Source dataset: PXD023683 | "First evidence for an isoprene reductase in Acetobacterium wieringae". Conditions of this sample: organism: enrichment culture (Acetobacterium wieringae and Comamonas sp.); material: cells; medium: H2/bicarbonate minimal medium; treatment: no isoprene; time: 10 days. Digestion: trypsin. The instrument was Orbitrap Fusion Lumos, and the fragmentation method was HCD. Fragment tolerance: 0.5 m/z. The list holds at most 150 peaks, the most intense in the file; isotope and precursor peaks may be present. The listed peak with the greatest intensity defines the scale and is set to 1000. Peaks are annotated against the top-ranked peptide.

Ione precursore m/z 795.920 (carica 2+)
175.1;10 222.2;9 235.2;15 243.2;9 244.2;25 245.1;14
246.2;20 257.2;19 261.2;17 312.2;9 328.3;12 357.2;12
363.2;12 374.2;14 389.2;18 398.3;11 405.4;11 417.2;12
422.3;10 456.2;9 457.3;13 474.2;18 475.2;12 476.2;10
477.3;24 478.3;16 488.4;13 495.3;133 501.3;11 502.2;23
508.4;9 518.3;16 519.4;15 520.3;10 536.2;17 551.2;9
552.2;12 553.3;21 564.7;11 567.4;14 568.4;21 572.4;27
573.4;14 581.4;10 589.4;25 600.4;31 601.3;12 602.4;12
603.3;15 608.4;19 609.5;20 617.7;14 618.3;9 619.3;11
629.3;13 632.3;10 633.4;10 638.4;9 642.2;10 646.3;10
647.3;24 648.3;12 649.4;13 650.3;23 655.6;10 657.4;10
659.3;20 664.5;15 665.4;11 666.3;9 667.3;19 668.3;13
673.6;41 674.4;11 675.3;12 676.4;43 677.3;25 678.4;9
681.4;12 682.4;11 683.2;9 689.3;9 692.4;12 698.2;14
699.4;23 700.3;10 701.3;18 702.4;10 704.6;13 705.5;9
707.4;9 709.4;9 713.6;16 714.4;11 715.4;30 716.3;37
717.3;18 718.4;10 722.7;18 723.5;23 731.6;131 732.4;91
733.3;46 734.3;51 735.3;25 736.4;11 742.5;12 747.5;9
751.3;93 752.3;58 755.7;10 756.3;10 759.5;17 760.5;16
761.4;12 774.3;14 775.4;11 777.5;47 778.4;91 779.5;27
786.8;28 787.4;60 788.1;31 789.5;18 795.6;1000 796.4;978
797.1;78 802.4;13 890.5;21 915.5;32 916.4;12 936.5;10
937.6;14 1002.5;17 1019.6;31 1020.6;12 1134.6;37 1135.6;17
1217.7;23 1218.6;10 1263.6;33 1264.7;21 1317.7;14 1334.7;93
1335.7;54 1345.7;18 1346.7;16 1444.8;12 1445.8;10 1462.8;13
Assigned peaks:
246.2  y2
374.2  y3
488.4  y4
589.4  y5
676.4  y6
789.5  y7
890.5  y8
1019.6  y9
1134.6  y10
1263.6  y11
632.3  y11++
1334.7  y12
1462.8  y13
257.2  b2
328.3  b3
457.3  b4
572.4  b5
701.3  b6
802.4  b7
915.5  b8
1002.5  b9
1217.7  b11
1345.7  b12
673.6  b12++
1444.8  b13
357.2  y3-NH3
573.4  b5 13C
677.3  y6 13C
702.4  b6 13C
916.4  b8 13C
1020.6  y9 13C
1135.6  y10 13C
1218.6  b11 13C
1264.7  y11 13C
1335.7  y12 13C
1346.7  b12 13C
1445.8  b13 13C
Candidates:
1. KKAEDETLSTNQVK, probability 99%
Formula: C66H115N19O26 | Matched intensity: 16% | Bond coverage: 13 of 13 | Order taken from the database: none